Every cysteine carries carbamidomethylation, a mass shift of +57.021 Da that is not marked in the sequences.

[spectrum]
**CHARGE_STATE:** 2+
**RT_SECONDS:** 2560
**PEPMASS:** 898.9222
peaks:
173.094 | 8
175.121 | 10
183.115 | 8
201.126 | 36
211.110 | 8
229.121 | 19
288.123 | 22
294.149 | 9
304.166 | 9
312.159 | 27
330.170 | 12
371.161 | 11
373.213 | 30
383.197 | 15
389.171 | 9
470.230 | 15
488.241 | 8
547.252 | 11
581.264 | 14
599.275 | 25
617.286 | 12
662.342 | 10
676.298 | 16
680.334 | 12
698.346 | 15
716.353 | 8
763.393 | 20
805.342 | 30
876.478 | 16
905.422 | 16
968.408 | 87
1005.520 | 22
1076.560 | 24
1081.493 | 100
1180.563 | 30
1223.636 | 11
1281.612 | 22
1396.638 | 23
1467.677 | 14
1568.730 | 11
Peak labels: [(175.12, "y1 +R"), (304.17, "y2 +E"), (547.25, "y4 +NE"), (676.30, "y5 +E"), (805.34, "y6 +E"), (968.41, "y7 +Y"), (1081.49, "y8 +I"), (1180.56, "y9 +V"), (1281.61, "y10 +T"), (1396.64, "y11 +D"), (1467.68, "y12 +A"), (1568.73, "y13 +T"), (229.12, "b2 +EV"), (330.17, "b3 +T"), (617.29, "b6 +ADT"), (716.35, "b7 +V"), (211.11, "b2-H2O"), (312.16, "b3-H2O"), (383.20, "b4-H2O"), (599.28, "b6-H2O"), (698.35, "b7-H2O"), (201.13, "a2"), (173.09, "int. TA"), (288.12, "int. TAD"), (389.17, "int. TADT")]
Best match: EVTADTVIYEENEER
Confidence in the match: high, 99%
Next best: none
Molecular formula: C75H117N19O32
Theoretical neutral mass: 1795.8112 Da
Precursor error: +10.4 ppm
Matched intensity: 72%
Backbone bonds with an ion: 12 of 14
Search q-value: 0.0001
Species: Carnobacterium maltaromaticum
Residues the ladder does not order: E1-V2, N12-E13

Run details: Sample details: material: bacterial cells; medium: meat simulation medium; time: exponential growth phase. Peptides were generated by digestion with trypsin. Acquisition details: instrument Q Exactive HF-X, fragmentation HCD.